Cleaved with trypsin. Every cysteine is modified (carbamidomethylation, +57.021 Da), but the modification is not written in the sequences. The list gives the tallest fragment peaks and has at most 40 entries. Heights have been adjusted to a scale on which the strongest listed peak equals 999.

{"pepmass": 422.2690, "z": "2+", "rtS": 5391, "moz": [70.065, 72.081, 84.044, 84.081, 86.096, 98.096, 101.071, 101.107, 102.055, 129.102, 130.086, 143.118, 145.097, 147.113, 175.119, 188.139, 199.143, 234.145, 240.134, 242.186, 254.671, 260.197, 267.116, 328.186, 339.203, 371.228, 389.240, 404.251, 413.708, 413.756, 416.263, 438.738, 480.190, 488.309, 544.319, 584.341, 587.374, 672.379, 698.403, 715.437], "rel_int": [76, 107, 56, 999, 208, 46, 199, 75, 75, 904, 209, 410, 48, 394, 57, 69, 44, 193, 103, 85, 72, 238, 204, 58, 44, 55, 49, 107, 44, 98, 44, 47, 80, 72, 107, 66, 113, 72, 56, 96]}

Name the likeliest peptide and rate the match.
1. KQVVELK: 99%

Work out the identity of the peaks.
immonium V: 72.081
immonium E-H2O: 84.044
immonium K-NH3: 84.081
immonium L/I: 86.096
immonium Q: 101.071
a1: 101.107
immonium E: 102.055
y1-H2O: 129.102
y1-NH3: 130.086
y1: 147.113
b2-NH3: 240.134
y2-H2O: 242.186
y2: 260.197
int VVE: 328.186
b3-NH3: 339.203
y3-H2O: 371.228
y3: 389.240
precursor-NH3++: 413.756
y4: 488.309
b5: 584.341
y5: 587.374
y6-NH3: 698.403
y6: 715.437